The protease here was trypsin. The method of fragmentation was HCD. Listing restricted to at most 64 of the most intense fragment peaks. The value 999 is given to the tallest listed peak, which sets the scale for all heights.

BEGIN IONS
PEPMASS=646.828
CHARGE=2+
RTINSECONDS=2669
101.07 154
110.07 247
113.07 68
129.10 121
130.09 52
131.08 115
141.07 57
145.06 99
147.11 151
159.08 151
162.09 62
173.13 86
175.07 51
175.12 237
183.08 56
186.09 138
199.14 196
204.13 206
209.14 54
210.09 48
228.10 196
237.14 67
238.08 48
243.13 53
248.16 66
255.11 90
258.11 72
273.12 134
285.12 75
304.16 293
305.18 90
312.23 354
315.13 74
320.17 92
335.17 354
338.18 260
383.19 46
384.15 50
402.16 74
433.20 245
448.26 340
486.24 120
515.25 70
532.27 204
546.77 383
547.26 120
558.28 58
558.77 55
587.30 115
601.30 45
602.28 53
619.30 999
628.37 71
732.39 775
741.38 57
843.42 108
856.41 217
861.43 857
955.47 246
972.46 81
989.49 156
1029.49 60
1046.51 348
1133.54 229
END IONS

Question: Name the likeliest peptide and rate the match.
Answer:
1. SLHVDTYGTATK 99%

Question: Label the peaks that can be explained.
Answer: {"147.11": "y1", "248.16": "y2", "741.38": "y7", "856.41": "y8", "955.47": "y9", "546.77": "y10^2", "338.18": "b3", "129.10": "y1-H2O", "130.09": "y1-NH3", "173.13": "a2", "110.07": "imm(H)"}

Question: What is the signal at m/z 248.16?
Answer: The m/z 248.16 peak is y2, meaning the last 2 residues (TK), charge 1+.

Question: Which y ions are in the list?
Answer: y1, y2, y7, y8, y9 and y10.

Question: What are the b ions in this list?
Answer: b3.

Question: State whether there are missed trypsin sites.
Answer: There are none.